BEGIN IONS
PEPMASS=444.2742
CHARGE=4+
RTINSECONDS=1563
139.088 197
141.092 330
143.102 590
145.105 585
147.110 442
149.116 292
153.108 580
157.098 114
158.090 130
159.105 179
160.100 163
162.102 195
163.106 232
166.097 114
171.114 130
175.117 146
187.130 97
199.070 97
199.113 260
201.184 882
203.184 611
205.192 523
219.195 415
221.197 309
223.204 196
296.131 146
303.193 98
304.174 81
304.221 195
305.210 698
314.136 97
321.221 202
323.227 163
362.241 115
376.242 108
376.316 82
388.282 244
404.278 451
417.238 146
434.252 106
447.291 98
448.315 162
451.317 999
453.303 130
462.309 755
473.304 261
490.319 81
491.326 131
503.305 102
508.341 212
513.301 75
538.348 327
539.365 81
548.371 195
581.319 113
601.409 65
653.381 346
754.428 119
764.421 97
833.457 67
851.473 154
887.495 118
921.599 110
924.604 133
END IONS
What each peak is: whole tag at 305.210 | internal PTD at 314.136 | b(1) at 404.278 | y(5)-H2O(2+) at 417.238 | y(1) at 451.317 | b(3)-H2O(2+) at 453.303 | b(3)(2+) at 462.309 | b(2)-H2O at 473.304 | y(2) at 538.348 | y(3) at 653.381 | y(4) at 754.428 | y(5)-H2O at 833.457 | y(5) at 851.473
Putative IDs:
  (+304.21)-VSK(+304.21)PTDSK(+304.21) (very strong, 99%)
PTMs: an iTRAQ 8-plex tag on the N-terminus, an iTRAQ 8-plex tag on K3 and an iTRAQ 8-plex tag on K8; Calculated monoisotopic mass: 1773.0764 Da; Precursor mass error: -4.9 ppm; Matched intensity: 29%; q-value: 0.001; Source protein: Aspartate--tRNA ligase, mitochondrial (DARS2, Q6PI48); Taxon: Homo sapiens

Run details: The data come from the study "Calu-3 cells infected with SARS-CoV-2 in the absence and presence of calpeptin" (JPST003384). Biological source: Homo sapiens. Recorded for this sample: strain: Calu-3; material: cells. The digestion used trypsin. Acquisition instrument: TripleTOF 5600.